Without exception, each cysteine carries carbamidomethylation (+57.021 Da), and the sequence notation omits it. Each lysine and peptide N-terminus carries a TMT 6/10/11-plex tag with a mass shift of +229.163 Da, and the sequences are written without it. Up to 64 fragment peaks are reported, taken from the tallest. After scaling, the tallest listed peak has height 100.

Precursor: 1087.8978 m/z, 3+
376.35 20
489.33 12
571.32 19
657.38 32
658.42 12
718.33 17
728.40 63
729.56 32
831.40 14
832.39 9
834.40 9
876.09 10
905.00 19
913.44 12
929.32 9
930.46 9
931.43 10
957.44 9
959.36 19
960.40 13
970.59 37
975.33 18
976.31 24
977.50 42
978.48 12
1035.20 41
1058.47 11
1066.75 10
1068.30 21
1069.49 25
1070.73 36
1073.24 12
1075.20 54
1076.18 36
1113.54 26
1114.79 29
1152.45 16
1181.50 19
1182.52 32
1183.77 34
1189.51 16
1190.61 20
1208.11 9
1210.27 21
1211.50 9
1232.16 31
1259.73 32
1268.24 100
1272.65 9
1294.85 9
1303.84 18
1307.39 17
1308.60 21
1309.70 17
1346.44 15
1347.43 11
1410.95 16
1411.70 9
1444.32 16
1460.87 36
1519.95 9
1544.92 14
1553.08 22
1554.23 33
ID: IVEFLQSFDEITAMTGDGVNDAPALK with a sodium ion in place of a proton (+21.982 Da) (unlocalised)
Estimated probability: 0.90
Protein match: Sarcoplasmic/endoplasmic reticulum calcium ATPase 2 (ATP2A2, P16615); Residues: 686-711; Neutral mass: 3260.672 Da
Marked peaks:
376.35,y1
489.33,y2
571.32,b3
657.38,y4
658.42,y4 M+1
718.33,b4
728.40,y5
729.56,y5 M+1
831.40,b5
832.39,b5 M+1
913.44,y16++
957.44,y7
959.36,b6
960.40,b6 M+1
977.50,y17++
1035.20,y18++
1075.20,b17++
1113.54,y9
1152.45,y20++
1210.27,b20++
1272.65,y22++
1307.39,y11
1308.60,b9
1309.70,b9 M+1
1346.44,y23++
1410.95,y24++

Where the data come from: The biological material was derived from Homo sapiens. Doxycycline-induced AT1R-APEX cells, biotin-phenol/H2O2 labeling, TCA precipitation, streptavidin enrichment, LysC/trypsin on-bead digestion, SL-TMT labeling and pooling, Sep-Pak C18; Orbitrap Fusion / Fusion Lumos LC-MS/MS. Sample details: material: cells (streptavidin-enriched proximity-labeled proteins); genotype: doxycycline-inducible AT1R-APEX overexpression; extract: biotin-streptavidin enrichment; method: TMT multiplexed labeling, Orbitrap. The digesting enzyme was trypsin. The technique used to fragment the peptides was CID. Fragments were measured at unit resolution, so match them within 0.5 m/z.